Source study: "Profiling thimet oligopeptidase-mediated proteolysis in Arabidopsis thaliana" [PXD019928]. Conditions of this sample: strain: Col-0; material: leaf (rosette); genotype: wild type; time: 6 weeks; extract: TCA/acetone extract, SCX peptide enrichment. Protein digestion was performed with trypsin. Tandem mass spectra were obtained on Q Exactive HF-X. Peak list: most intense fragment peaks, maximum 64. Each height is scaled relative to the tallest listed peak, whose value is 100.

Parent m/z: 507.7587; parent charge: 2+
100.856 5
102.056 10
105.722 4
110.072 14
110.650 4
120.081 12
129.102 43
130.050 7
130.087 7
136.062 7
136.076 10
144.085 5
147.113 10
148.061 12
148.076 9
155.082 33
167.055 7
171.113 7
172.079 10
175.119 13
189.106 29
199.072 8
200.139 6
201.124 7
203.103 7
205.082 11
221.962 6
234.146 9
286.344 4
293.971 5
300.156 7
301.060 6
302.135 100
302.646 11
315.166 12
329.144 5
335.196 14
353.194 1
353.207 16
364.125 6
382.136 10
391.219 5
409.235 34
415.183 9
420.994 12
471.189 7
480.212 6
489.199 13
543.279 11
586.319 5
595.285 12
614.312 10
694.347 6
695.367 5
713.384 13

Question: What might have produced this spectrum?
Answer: AKDVEAVPGE
ID confidence: 99%

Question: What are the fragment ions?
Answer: 302.135 (y3+) | 713.384 (b7+) | 315.166 (b3+) | 148.061 (y1+) | 205.082 (y2+) | 543.279 (b5+) | 102.056 (immonium E) | 614.312 (b6+) | 415.183 (internal DVEA) | 130.050 (y1-H2O+) | 300.156 (internal VEA) | 200.139 (b2+) | 695.367 (b7-H2O+) | 586.319 (a6+)

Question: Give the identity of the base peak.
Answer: m/z 302.135, ion y3+, the last 3 residues (PGE), charge 1+.

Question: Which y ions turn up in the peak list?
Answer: y1, y2 and y3.

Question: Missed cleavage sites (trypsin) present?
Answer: 1, namely after K2.